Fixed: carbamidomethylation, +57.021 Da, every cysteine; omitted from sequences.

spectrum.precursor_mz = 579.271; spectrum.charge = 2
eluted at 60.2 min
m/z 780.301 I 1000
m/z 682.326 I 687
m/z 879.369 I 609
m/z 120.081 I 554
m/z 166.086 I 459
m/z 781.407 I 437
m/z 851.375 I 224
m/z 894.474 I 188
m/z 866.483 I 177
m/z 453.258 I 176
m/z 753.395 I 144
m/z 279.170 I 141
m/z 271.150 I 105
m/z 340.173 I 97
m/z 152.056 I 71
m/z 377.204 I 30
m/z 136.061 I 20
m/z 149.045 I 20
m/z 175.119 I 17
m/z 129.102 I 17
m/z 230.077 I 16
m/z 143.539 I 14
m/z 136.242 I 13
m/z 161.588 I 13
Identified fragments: 780.301 (b7) | 682.326 (b7-H3PO4) | 879.369 (b8) | 120.081 (immonium F) | 166.086 (y1) | 851.375 (a8) | 894.474 (b9-H3PO4) | 453.258 (b4-H3PO4) | 279.170 (y2) | 271.150 (b2) | 340.173 (b3-H3PO4) | 230.077 (internal GGD)
Candidate peptides:
* RNS[+79.9663]LGGDVLF (99%)
Molecular formula: C47H77N14O18P
Calculated mass: 1156.5278 Da
Intensity explained: 81%
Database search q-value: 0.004
Specificity: one end was not made by the enzyme
Order not shown by the fragments: R1-N2, S3-D7

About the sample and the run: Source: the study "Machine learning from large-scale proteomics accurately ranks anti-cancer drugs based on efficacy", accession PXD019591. Origin (species): Homo sapiens. Sample details: material: cancer cell line. The proteins underwent trypsin digestion. Run on Q Exactive Plus.